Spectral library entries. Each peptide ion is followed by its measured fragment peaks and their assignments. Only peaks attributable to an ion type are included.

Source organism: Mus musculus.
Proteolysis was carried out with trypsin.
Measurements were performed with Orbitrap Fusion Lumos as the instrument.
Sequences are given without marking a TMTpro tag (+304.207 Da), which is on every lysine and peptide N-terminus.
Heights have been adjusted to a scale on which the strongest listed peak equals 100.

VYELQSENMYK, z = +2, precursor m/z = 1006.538
136.075 4 immonium Y
293.113 9 internal YE
305.214 51 cleaved tag
376.287 53 a1
404.282 100 b1
406.196 3 internal YEL
451.319 76 y1
534.257 3 internal YELQ
539.351 6 a2
567.345 33 b2
614.382 41 y2
668.391 11 a3
696.387 81 b3
745.423 21 y3
781.478 7 a4
809.471 42 b4
842.437 5 y4-NH3
859.466 30 y4
909.537 7 a5
937.529 45 b5
970.494 7 y5-H2O
988.506 11 y5
1024.559 10 b6
1075.536 29 y6
1135.588 9 b7-H2O
1153.604 18 b7
1186.576 9 y7-NH3
1203.604 11 y7
1239.654 3 a8
1267.645 26 b8
1316.682 17 y8
1370.698 6 a9
1398.688 12 b9
1445.722 5 y9
1533.758 5 a10
1561.750 9 b10
1608.784 14 y10
Confidence: 0.99

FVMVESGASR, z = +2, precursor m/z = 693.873
112.087 10 immonium R-NH3
120.081 6 immonium F
157.108 5 y1-H2O
158.092 23 y1-NH3
175.119 73 y1
229.118 6 internal VE
231.116 5 internal VM
245.124 25 y2-NH3
262.151 8 y2
305.214 37 cleaved tag
316.162 5 y3-NH3
333.189 5 y3
360.158 5 internal MVE
373.183 9 y4-NH3
390.210 14 y4
424.288 33 a1
452.282 94 b1
459.230 7 y5-H2O
477.241 100 y5
523.357 7 a2
551.350 52 b2
606.284 12 y6
654.397 5 a3
682.391 74 b3
705.352 20 y7
753.467 4 a4
781.458 50 b4
818.385 3 y8-H2O
836.391 38 y8
882.505 3 a5
910.499 31 b5
935.459 52 y9
997.530 8 b6
1036.542 4 b7-H2O
1054.554 12 b7
1125.587 10 b8
Confidence: 0.99

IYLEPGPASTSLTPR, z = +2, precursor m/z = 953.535
155.081 3 internal PG
158.092 2 y1-NH3
175.118 8 y1
201.123 2 internal SL
255.144 14 y2-NH3
272.171 18 y2
305.214 44 cleaved tag
313.148 2 internal GPAS
323.170 10 internal PGPA
373.219 5 y3
390.303 40 a1
410.200 3 internal PGPAS
418.298 97 b1
486.304 4 y4
553.365 7 a2
573.333 5 y5
581.361 39 b2
666.451 8 a3
674.378 4 y6
694.445 32 b3
761.412 7 y7
795.494 8 a4
823.487 61 b4
929.502 4 y9
977.559 5 b6
986.527 8 y10
1065.565 5 y11-H2O
1083.578 100 y11
1212.619 14 y12
1325.703 12 y13
1488.768 15 y14
Confidence: 0.99

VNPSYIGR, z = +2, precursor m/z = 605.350
112.087 11 immonium R-NH3
136.075 60 immonium Y
158.092 25 y1-NH3
175.119 84 y1
215.113 25 y2-NH3
232.140 24 y2
305.214 41 cleaved tag
330.145 12 internal PSY-H2O
345.224 16 y3
348.155 19 internal PSY
376.287 42 a1
404.282 79 b1
461.238 10 internal PSYI
462.199 9 internal NPSY
508.287 13 y4
518.325 100 b2
595.318 7 y5
674.416 7 a4
675.345 29 y6-NH3
684.398 79 b4-H2O
692.371 86 y6
702.409 64 b4
789.388 36 y7-NH3
806.414 84 y7
837.476 26 a5
847.461 19 b5-H2O
865.472 57 b5
Confidence: 0.99